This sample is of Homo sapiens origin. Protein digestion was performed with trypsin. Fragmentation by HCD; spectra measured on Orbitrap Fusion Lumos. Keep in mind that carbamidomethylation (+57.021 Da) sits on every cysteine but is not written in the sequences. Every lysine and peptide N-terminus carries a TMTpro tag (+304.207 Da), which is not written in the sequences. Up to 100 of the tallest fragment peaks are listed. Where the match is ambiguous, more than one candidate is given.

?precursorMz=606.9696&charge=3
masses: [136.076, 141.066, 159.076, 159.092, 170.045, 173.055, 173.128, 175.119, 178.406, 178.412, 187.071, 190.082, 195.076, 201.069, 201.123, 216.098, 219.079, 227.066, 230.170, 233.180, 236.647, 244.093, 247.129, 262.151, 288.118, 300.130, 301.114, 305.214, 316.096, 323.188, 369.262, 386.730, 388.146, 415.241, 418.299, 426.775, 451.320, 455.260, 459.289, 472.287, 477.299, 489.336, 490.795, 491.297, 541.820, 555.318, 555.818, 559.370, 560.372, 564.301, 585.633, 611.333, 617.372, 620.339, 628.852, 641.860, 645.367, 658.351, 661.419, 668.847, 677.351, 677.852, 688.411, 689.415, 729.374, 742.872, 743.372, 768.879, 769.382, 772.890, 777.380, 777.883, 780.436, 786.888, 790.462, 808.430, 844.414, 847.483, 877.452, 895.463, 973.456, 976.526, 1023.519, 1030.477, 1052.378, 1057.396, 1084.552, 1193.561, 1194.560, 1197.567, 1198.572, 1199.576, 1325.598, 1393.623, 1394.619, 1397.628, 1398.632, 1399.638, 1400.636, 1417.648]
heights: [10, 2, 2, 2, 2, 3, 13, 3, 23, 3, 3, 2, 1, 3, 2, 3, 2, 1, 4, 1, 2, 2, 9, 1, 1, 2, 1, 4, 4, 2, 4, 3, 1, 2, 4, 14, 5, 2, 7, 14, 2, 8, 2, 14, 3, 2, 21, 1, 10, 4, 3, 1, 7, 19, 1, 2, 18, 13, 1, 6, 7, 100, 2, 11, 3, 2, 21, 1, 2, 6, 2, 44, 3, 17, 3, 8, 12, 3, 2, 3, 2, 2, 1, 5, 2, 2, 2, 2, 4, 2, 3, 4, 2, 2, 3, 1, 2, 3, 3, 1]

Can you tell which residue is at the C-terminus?
Aspartate, written D.

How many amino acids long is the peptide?
It contains 10 residues.

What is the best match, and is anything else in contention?
KDEEEDMSLD
Posterior probability: 99%

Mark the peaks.
b6++: 677.852
b8-H2O++: 777.883
b4++: 555.818
b7++: 743.372
b5++: 620.339
b8++: 786.888
b3++: 491.297
b2++: 426.775
int(SL-CO): 173.128
y2: 247.129
b6-H2O++: 668.847
b1++: 369.262
whole tag: 305.214
int(MS-H2O): 201.069
int(SL): 201.123
int(MS): 219.079
b5-H2O++: 611.333